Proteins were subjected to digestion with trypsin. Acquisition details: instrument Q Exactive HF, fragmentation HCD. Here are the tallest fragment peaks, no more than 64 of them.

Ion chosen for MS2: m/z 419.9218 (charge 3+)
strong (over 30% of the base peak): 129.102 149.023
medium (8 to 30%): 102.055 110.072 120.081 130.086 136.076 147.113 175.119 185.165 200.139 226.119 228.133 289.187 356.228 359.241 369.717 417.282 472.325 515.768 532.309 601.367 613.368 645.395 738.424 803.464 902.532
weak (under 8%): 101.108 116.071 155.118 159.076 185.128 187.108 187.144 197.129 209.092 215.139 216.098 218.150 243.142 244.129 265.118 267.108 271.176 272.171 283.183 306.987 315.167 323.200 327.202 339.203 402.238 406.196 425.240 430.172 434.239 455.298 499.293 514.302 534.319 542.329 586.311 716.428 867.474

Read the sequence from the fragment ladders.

Precursor neutral mass is 1256.744 Da (m/z 419.9218, charge state 3+).

y-ion ladder, read starting at the C-terminus, from H2O plus a proton (19.018):
y1 147.113: +128.095 = K
y2 218.150: +71.037 = A
y3 289.187: +71.037 = A
y4 417.282: +128.095 = K
y5 532.309: +115.027 = D
y6 645.395: +113.086 = L/I
y7 716.428: +71.033 = A
y8 803.464: +87.036 = S
y9 902.532: +99.068 = V
Mass difference, last y ion to MH+: 355.22 = a gap of unknown composition

b series (read from the N-terminus; start 1.007, a proton):
b? 356.228: +355.221 = a gap of unknown composition
b? 455.298: +99.070 = V
b? 542.329: +87.031 = S
b? 613.368: +71.039 = A

From these steps alone: <355.221>VSALDKAAK. Any L could be I.

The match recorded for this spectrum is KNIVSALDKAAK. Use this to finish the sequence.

355.221 Da is KNI, whose residues add up to 355.222.
Its calculated mass is 1256.745 Da, and the precursor gives 1256.744.

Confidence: 99%
Fragment assignments:
101.11 → a1
129.10 → y1-H2O
130.09 → y1-NH3
147.11 → y1
200.14 → y2-H2O
218.15 → y2
226.12 → b2-NH3
271.18 → y3-H2O
289.19 → y3
315.17 → int. DKA
323.20 → y6++
327.20 → int. NIV
339.20 → b3-NH3
356.23 → b3
402.24 → y8++
417.28 → y4
455.30 → b4
514.30 → y5-H2O
532.31 → y5
542.33 → b5
613.37 → b6
645.40 → y6
716.43 → y7
803.46 → y8
902.53 → y9